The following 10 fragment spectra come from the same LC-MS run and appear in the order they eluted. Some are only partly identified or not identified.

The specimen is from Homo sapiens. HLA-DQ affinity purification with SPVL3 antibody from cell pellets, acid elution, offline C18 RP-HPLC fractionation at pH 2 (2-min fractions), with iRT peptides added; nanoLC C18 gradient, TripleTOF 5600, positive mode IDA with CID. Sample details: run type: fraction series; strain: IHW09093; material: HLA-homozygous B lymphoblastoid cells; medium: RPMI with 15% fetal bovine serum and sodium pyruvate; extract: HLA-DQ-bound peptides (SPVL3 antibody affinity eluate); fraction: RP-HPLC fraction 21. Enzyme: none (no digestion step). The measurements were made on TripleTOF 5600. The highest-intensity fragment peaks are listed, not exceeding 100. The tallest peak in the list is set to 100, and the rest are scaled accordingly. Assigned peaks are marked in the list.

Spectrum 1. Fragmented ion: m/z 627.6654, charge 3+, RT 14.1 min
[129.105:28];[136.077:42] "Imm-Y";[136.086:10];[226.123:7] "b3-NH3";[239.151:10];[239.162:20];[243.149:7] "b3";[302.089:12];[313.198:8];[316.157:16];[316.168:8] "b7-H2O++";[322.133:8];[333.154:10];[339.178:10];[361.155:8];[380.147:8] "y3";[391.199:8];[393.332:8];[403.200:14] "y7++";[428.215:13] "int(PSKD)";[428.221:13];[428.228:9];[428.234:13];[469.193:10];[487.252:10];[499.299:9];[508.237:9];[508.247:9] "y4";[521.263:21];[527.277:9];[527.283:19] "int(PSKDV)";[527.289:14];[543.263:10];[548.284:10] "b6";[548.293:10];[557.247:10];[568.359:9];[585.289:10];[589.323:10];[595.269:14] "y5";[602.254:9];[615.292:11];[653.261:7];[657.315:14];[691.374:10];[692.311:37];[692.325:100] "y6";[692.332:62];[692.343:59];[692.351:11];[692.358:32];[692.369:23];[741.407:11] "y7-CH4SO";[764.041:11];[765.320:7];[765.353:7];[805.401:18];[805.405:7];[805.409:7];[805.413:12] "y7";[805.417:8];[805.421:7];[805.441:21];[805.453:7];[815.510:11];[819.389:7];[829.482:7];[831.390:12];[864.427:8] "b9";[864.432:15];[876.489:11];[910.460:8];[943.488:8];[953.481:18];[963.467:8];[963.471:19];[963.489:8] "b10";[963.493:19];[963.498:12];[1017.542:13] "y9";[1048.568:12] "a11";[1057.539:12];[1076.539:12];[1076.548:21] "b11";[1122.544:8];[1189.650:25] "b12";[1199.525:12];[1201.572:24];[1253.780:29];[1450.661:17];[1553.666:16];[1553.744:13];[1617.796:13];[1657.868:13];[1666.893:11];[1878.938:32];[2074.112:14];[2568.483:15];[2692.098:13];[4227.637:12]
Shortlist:
1. GGKYAATSQVLLPSKDVM[Oxidation] (confidence 0.99)

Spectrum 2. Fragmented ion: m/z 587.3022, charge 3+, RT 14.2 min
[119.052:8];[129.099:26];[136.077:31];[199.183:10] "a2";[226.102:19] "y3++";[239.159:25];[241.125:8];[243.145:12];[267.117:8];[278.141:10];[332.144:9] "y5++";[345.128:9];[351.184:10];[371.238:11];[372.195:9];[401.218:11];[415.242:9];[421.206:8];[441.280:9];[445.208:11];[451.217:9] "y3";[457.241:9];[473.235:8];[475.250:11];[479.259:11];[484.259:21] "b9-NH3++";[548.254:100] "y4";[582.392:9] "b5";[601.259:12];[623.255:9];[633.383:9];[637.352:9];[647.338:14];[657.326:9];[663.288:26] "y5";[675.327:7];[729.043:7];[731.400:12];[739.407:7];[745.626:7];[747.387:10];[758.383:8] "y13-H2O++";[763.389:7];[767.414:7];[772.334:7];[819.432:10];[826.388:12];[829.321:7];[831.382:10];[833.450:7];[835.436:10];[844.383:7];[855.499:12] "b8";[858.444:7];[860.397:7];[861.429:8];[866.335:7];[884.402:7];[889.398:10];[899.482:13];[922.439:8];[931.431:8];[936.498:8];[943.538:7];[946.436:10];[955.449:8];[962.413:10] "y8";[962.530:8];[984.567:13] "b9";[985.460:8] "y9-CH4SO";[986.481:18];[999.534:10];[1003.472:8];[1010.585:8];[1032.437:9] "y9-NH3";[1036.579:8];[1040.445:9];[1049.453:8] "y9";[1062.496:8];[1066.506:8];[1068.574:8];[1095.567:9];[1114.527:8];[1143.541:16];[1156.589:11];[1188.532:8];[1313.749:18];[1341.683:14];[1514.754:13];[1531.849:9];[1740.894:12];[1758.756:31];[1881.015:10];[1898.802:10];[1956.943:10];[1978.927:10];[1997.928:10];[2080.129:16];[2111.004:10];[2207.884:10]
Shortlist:
1. ILNKIESGELDPERM[Oxidation] (confidence 0.99)

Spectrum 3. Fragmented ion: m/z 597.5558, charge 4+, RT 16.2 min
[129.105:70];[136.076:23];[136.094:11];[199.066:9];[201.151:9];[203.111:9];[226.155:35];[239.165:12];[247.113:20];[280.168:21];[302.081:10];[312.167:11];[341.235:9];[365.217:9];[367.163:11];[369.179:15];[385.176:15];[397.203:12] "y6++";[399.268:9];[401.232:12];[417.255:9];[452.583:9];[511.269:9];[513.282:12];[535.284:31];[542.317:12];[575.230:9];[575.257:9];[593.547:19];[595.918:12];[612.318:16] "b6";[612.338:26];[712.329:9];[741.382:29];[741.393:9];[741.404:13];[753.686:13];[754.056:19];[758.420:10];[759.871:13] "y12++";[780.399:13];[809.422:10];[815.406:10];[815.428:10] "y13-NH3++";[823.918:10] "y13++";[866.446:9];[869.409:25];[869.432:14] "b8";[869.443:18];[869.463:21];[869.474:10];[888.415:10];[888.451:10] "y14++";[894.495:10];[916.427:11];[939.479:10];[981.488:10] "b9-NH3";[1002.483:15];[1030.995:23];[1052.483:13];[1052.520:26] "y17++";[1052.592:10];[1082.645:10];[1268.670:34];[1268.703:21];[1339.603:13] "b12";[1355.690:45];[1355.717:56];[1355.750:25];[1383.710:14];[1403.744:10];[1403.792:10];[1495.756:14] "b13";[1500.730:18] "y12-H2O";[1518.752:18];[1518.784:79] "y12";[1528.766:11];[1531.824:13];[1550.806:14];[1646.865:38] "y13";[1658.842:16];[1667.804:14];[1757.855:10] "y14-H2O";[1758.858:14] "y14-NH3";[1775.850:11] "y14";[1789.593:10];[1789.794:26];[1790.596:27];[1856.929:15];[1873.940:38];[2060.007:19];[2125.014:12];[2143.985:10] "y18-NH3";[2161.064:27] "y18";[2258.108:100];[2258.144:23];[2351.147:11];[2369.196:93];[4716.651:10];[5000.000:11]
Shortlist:
1. PEGSLQEKEVLERVEKEKME (confidence 0.50)
2. another sequence or form (confidence 0.50)

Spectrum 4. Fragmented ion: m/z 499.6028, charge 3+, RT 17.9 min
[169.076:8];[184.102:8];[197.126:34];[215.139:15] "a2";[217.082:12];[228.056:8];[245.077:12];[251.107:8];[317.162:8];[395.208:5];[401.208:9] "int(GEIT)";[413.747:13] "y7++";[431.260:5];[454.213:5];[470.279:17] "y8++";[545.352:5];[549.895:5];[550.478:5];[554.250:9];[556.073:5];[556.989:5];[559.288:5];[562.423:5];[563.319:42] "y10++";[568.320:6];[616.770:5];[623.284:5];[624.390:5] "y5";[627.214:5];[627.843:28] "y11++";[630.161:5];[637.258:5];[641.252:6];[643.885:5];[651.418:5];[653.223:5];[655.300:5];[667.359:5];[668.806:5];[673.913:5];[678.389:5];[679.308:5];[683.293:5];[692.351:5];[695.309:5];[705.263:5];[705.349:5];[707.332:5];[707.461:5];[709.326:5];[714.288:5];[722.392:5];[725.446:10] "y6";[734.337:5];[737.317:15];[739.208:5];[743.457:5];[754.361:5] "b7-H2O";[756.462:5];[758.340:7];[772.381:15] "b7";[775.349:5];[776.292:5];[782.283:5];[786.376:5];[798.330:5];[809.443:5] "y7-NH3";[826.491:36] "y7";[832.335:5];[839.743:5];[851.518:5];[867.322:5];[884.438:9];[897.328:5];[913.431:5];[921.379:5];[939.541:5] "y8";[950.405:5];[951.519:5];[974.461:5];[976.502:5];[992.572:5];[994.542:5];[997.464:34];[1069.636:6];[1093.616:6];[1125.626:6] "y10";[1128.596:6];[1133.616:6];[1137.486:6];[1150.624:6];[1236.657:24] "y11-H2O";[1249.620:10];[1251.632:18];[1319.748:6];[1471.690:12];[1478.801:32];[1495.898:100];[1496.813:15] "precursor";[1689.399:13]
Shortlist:
1. ELEGEITTLNHKL (confidence 0.99)

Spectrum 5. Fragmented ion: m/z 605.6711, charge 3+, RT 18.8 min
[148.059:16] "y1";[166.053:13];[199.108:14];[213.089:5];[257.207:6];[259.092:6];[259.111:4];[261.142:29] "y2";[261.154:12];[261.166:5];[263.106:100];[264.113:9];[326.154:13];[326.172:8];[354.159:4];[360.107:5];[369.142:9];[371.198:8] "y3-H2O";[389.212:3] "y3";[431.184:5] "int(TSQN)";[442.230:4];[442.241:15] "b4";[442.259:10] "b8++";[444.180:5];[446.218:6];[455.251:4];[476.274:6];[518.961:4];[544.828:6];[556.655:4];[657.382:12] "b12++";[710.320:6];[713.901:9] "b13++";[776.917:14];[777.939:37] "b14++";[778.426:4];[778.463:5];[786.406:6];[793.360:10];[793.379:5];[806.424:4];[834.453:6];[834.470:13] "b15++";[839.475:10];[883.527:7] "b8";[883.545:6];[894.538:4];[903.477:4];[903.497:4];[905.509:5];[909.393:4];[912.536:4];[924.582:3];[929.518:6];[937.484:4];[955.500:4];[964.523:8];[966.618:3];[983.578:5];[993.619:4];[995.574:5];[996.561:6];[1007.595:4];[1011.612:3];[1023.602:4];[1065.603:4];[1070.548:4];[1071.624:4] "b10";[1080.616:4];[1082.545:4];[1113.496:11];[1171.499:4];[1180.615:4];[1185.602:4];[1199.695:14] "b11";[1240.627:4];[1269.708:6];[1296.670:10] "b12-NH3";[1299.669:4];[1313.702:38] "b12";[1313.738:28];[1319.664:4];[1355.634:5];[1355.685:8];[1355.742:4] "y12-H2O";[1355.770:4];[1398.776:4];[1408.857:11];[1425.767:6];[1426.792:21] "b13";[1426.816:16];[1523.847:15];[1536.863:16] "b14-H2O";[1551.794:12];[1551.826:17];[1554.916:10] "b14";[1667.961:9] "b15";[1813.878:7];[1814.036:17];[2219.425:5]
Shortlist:
1. GRLDKLTVTSQNLQLE (confidence 0.99)

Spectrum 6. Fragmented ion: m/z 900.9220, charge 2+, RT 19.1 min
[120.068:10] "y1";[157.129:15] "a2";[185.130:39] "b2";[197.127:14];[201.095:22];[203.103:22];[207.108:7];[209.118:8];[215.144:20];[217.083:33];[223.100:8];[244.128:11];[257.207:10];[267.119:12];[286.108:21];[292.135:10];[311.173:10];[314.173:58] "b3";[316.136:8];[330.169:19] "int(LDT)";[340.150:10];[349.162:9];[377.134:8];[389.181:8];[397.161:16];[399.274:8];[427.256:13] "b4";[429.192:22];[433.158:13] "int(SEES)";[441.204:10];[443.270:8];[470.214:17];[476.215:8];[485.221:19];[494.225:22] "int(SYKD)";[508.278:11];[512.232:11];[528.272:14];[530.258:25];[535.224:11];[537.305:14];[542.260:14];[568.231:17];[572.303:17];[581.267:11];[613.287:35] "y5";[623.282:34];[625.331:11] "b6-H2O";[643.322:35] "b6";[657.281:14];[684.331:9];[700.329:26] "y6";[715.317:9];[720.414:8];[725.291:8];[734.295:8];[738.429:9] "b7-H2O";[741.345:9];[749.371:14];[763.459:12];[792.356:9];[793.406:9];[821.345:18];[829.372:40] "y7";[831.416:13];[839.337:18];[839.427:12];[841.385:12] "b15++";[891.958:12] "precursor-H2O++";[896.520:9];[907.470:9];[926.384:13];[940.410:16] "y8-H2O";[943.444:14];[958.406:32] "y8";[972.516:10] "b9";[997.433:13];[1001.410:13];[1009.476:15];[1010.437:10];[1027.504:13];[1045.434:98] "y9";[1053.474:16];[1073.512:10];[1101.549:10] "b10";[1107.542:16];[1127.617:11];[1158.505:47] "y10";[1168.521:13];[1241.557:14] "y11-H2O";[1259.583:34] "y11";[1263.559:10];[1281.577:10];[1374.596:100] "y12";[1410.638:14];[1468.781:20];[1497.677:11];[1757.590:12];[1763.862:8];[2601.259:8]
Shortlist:
1. IAELDTLSEESYKDST (confidence 0.99)

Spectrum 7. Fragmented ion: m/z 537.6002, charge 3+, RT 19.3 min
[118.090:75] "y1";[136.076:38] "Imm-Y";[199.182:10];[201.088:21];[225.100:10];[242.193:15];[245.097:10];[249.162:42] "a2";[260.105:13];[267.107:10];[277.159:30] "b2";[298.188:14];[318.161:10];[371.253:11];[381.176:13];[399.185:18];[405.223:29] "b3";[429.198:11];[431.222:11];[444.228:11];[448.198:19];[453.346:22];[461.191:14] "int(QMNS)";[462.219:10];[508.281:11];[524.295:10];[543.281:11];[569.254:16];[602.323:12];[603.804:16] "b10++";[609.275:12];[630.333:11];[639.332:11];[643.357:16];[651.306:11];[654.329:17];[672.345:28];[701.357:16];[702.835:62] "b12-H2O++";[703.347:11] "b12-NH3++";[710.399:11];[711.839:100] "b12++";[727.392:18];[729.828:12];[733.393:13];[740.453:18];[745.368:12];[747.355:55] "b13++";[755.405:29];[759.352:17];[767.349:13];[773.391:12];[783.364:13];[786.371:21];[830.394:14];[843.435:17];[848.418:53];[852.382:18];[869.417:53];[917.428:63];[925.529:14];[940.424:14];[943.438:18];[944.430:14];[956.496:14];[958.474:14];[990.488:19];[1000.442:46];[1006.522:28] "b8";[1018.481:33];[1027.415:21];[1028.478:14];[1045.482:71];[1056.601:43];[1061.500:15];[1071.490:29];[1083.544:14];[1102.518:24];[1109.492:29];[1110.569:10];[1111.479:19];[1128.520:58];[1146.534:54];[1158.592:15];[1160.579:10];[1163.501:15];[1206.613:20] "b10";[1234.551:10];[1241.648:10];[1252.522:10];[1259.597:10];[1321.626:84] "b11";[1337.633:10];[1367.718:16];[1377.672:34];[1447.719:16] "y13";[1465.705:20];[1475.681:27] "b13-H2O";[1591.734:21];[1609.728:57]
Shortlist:
1. YLQMNSLRAEDTAV (confidence 0.98)

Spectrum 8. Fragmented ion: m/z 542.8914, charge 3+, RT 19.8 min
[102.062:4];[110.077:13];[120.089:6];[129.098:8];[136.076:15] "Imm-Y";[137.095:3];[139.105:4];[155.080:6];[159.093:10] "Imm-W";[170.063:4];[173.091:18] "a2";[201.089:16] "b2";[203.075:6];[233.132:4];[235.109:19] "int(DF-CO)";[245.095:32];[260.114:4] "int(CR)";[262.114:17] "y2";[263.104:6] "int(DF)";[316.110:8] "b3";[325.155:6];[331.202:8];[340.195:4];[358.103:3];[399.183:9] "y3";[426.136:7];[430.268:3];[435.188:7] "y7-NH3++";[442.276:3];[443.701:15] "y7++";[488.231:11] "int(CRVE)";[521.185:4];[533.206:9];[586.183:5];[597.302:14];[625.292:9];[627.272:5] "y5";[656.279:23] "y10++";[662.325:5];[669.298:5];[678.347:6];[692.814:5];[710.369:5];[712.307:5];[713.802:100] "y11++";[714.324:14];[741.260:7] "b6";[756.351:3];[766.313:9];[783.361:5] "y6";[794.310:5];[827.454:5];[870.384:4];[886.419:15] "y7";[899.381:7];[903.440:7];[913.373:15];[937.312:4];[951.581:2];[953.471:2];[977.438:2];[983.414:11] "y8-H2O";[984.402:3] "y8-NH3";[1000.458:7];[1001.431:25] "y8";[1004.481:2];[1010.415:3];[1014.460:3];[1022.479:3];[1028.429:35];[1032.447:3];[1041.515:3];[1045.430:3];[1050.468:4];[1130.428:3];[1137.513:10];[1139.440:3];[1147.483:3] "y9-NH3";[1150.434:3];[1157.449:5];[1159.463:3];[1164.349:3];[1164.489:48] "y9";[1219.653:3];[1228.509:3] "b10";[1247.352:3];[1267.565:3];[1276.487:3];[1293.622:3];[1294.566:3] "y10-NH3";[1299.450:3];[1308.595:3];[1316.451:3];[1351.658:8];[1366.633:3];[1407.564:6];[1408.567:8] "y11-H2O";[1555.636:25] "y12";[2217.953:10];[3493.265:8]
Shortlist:
1. AEDFYDCRVEHWG (confidence 0.99)

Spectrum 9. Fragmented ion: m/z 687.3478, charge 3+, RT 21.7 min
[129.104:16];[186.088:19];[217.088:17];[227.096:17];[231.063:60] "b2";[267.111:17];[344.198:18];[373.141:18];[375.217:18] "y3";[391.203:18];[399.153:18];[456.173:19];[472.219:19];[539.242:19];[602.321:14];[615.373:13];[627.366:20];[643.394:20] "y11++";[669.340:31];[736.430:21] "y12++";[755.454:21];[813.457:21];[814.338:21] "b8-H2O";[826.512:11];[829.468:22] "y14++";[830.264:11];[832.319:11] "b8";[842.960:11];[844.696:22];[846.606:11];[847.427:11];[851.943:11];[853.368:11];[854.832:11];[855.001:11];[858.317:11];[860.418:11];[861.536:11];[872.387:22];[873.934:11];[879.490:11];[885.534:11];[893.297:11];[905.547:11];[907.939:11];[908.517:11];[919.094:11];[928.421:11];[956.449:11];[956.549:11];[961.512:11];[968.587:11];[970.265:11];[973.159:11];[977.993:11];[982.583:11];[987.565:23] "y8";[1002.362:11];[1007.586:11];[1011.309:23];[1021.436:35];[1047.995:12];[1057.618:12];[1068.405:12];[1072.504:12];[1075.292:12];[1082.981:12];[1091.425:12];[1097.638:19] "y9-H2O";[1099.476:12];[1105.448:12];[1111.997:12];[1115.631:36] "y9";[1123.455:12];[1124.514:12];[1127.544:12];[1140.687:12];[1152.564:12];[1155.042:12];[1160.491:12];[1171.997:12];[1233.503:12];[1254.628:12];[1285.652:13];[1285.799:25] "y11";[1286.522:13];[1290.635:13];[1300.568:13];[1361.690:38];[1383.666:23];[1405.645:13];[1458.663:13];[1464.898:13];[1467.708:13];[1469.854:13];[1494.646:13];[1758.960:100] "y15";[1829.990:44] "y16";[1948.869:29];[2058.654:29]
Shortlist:
1. DDATDAWGIKVERVEIKD (confidence 0.99)

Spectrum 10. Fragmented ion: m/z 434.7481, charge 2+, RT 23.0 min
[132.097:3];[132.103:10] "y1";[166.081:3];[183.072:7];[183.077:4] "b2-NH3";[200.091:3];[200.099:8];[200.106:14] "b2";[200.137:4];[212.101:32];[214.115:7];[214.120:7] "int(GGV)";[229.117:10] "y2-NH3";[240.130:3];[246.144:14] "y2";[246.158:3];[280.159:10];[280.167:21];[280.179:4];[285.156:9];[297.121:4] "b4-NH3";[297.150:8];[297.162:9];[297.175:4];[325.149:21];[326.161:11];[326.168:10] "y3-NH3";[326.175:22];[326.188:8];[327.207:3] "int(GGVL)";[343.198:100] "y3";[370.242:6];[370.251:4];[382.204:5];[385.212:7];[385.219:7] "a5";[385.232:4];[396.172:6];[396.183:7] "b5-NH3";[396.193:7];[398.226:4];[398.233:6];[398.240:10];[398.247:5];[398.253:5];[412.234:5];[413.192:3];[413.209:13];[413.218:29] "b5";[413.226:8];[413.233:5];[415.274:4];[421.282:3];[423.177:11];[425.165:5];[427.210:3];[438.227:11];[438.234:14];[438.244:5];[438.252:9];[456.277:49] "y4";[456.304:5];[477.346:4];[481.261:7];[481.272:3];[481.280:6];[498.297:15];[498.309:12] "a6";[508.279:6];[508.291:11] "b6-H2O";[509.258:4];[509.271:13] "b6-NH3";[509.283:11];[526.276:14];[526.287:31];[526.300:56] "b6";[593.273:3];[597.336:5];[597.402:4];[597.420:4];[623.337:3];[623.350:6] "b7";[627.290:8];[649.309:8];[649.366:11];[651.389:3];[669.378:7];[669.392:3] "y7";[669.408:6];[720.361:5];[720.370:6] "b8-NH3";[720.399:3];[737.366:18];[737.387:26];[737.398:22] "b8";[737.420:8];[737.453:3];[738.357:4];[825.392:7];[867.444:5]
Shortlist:
1. AQGGVLPNI (confidence 0.85)
2. another sequence or form (confidence 0.15)